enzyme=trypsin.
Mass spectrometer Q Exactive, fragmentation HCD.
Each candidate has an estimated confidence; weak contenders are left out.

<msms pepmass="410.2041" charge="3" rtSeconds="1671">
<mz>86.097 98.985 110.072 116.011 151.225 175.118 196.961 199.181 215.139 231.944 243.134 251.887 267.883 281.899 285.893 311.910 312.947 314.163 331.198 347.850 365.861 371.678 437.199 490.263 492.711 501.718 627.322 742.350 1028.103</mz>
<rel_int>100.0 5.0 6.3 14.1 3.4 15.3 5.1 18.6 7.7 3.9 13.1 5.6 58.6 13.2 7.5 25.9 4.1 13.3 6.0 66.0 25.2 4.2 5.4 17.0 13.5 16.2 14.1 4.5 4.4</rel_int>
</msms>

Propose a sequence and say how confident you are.
ILEMDHSLDR
ID confidence: 0.99
Could also be: none in contention

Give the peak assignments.
86.097 [imm(L/I)], 110.072 [imm(H)], 175.118 [y1], 199.181 [a2], 215.139 [int(LE-CO)], 243.134 [int(LE)], 314.163 [y5^2+], 371.678 [y6^2+], 437.199 [y7^2+], 490.263 [y4], 492.711 [y8-H2O^2+], 501.718 [y8^2+], 627.322 [y5], 742.350 [y6]

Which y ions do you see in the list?
y1, y4, y5, y6, y7 and y8.

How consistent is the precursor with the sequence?
Taking 410.2045 as the calculated m/z, the error equals -1.1 ppm.

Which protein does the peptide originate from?
Nonsense-mediated mRNA decay factor EBS1 (EBS1, Q03466), residues 525 to 534.